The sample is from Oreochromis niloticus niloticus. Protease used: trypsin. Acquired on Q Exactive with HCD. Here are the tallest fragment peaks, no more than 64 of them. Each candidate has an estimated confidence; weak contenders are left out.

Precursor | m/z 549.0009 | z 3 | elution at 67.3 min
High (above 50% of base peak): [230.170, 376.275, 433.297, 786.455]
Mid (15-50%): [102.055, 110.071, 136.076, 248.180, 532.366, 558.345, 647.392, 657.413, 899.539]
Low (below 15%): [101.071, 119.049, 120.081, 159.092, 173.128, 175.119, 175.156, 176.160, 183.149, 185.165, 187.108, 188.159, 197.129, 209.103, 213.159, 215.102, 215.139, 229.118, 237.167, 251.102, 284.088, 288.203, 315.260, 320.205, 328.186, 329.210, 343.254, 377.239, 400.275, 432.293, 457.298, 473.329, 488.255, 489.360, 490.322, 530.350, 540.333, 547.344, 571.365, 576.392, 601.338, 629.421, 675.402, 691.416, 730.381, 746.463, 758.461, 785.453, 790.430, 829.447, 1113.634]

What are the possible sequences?
[TMT6plex]-LGGTVELVDVGK[TMT6plex]
Confidence: 0.99

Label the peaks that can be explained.
immonium E 102.055, LV-CO internal 185.165, VD-CO internal 187.108, LV internal 213.159, VD internal 215.102, VE internal 229.118, cleaved tag 230.170, a1 315.260, LVD internal 328.186, b1 343.254, y1 376.275, b2 400.275, y2 433.297, b3 457.298, y3 532.366, b4-H2O 540.333, b4 558.345, a5 629.421, y4 647.392, b5 657.413, y5 746.463, a6 758.461, b6 786.455, b7 899.539, b9 1113.634
Probable second peptide in the scan: [TMT6plex]-EELEVVLQHAASQGPK[TMT6plex], 4+, precursor 549.06. Ions: y2 473.329, b2 488.255, y3 530.350, b3 601.338, b4 730.381, b5 829.447